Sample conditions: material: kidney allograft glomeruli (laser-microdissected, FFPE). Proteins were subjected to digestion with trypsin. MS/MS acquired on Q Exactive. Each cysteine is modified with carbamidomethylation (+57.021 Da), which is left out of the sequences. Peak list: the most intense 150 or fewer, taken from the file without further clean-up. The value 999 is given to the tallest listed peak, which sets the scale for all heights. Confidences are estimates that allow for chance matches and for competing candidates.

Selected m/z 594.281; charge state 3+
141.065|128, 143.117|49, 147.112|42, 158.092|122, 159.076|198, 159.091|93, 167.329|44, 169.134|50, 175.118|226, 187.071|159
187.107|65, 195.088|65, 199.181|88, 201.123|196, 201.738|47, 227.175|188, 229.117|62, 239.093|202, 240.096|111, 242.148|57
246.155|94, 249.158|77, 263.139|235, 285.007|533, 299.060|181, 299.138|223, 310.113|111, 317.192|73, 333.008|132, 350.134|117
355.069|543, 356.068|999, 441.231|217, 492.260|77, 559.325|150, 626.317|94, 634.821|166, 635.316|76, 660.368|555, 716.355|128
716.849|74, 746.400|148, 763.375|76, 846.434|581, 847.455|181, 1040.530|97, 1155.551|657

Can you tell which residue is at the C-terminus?
Arginine (R)

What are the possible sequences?
1. GEYYLN[Deamidated]GHWTIEAAR (prob. 0.99)

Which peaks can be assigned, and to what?
y1 175.118, y2 246.155, y3 317.192, y5 559.325, y6 660.368, y7 846.434, y8 2+ 492.260, y9 1040.530, y10 1155.551, y11 2+ 634.821, y12 2+ 716.355, b2 187.071, b3 350.134, y1-NH3 158.092, y11-NH3 2+ 626.317, a2 159.076, GH internal 195.088, LN[Deamidated]-CO internal 201.123, LN[Deamidated] internal 229.117, N[Deamidated]GH internal 310.113, Imm-W 159.091

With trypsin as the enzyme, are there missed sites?
None.

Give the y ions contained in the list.
y1, y2, y3, y5, y6, y7, y8, y9, y10, y11 and y12.